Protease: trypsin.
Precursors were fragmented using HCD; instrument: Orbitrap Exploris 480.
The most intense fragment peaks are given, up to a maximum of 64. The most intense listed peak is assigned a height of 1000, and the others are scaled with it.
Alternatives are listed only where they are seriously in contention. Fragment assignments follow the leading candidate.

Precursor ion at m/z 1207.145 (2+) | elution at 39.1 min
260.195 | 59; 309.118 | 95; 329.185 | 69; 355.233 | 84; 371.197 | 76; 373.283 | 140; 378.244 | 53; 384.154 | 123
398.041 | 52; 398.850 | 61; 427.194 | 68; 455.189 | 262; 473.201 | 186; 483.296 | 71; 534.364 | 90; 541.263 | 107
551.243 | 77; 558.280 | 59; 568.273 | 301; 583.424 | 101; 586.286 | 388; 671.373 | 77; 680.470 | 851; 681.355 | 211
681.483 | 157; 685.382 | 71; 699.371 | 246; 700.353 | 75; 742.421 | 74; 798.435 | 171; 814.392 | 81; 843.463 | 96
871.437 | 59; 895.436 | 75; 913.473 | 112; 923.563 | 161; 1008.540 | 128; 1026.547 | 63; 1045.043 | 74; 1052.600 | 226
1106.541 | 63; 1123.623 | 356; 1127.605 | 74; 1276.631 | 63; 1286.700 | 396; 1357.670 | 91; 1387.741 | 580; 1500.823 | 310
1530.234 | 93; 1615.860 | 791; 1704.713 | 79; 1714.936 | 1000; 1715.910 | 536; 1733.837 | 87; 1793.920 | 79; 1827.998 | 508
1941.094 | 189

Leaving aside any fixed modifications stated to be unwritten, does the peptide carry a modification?
None.

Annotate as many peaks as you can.
y2 260.195, GALI internal 355.233, y3 373.283, b4-H2O 384.154, b5-H2O 455.189, b5 473.201, PPILL internal 534.364, b6-H2O 568.273, y5 583.424, b6 586.286, a7 671.373, y6 680.470, b7-H2O 681.355, y12-H2O++ 685.382, b7 699.371, b8 798.435, b9-H2O 895.436, b9 913.473, y8 923.563, b10-H2O 1008.540, b10 1026.547, y9 1052.600, y10 1123.623, b11 1127.605, y11 1286.700, y12 1387.741, y13 1500.823, y14 1615.860, y15 1714.936, b16 1733.837, y16 1827.998, y17 1941.094

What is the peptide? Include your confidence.
ESQGALIVDLTYAENEPPILLK (confident, 99%)

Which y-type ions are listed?
y2, y3, y5, y6, y8, y9, y10, y11, y12, y13, y14, y15, y16 and y17.

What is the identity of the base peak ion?
m/z: 1714.936 | Ion: y15 | Description: the last 15 residues (VDLTYAENEPPILLK), charge 1+